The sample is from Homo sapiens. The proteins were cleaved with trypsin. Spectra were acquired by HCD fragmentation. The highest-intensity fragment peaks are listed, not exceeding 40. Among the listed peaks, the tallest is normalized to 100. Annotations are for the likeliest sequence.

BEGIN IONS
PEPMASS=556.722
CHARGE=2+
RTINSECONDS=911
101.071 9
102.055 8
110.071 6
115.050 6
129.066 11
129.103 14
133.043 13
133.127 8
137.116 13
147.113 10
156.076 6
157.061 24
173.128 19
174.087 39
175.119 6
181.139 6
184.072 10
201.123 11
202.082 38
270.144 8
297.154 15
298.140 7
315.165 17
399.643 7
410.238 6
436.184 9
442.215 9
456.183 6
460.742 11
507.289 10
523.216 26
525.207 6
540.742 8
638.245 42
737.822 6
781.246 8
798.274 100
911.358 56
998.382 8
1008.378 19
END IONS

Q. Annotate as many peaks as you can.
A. y1 +K 147.113; y3 +C[Carbamidomethyl]E 436.184; y4 +S 523.216; y5 +D 638.245; y6 +C[Carbamidomethyl] 798.274; y6++ 399.643; y7 +L 911.358; y7++ 456.183; y8 +S 998.382; b2 +NS 202.082; b3 +L 315.165; y1-H2O 129.103; y6-NH3 781.246; b2-H2O 184.072; b3-H2O 297.154; b3-NH3 298.140; a2 174.087; int SL-CO 173.128; int SL 201.123; Imm-E 102.055; Imm-C(cam) 133.043

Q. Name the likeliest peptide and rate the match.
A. NSLC[Carbamidomethyl]DSC[Carbamidomethyl]EK (almost certain, 99%)

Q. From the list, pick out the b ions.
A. b2 and b3.

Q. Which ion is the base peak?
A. The peak at m/z 798.274 belongs to y6, i.e. the last 6 residues (CDSCEK), charge 1+.

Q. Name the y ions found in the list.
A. y1, y3, y4, y5, y6, y7 and y8.

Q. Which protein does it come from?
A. Zinc finger protein 12 (ZNF12, P17014), residues 137 to 145.